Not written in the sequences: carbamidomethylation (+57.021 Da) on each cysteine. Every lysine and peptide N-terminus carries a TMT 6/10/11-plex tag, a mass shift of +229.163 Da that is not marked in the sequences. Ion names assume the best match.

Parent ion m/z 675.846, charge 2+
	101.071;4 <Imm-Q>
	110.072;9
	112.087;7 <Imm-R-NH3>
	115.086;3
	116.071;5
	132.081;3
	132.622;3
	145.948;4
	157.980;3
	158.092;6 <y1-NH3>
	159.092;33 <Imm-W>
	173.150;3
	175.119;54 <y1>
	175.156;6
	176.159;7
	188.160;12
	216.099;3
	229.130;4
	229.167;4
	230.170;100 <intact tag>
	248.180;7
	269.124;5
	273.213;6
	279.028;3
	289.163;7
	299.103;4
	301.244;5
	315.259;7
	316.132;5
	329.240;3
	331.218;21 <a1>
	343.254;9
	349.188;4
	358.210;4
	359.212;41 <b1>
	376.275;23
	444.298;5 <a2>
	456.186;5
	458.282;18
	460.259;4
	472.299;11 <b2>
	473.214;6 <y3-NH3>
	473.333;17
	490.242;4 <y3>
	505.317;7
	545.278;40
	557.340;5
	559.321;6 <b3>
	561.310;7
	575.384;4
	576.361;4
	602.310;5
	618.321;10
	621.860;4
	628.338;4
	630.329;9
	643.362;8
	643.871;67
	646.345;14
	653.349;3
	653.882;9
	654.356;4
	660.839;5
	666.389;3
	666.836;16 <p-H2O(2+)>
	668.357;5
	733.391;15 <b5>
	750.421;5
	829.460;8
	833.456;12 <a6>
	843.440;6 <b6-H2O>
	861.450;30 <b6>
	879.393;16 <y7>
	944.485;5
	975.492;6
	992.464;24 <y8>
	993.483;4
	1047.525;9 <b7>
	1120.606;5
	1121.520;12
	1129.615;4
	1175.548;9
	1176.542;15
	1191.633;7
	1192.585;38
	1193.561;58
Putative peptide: EISSSQWER - 99%
Modifications: only the fixed ones | Monoisotopic mass: 1349.6778 Da | Share of listed intensity explained: 41% | Stretches of unproven order: none

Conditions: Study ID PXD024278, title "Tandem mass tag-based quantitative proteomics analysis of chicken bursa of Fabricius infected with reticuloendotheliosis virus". Sample: Gallus gallus. Recorded for this sample: strain: specific-pathogen-free chicken; material: bursa of Fabricius; fraction: 5. For digestion, trypsin was used. Which instrument and fragmentation? Q Exactive Plus and HCD.